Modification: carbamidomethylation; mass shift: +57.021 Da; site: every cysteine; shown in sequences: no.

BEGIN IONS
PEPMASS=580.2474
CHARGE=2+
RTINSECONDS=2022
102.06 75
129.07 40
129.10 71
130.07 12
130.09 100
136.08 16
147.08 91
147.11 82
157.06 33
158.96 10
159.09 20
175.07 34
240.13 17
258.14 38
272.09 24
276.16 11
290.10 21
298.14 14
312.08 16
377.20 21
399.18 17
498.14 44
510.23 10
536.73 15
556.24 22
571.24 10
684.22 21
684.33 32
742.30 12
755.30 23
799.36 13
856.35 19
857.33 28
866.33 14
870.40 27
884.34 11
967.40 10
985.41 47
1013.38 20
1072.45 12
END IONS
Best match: SSDADWVTEK, carrying a sodium ion in place of a proton (+21.982 Da) at an undetermined site (high, 90%)
Measured neutral mass: 1158.480 Da
Fragment assignments:
130.09: y1-NH3+
147.08: a2+
147.11: y1+
102.06: immonium E
129.10: y1-H2O+
498.14: b5+
258.14: y2-H2O+
175.07: b2+
157.06: b2-H2O+
870.40: y7+
272.09: b3-H2O+
377.20: y3+
290.10: b3+
684.22: b6+
159.09: immonium W
1013.38: b9+
856.35: a8+
536.73: y9++
866.33: b8-H2O+
799.36: y6+
1072.45: y9+
884.34: b8+
276.16: y2+
571.24: parent-H2O++

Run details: The analysed material came from Mus musculus. Sample details: strain: CD1; material: plasma; extract: heparin-bound fraction; health: normal pancreas. Enzyme used for proteolysis: trypsin. Acquisition instrument: Q Exactive.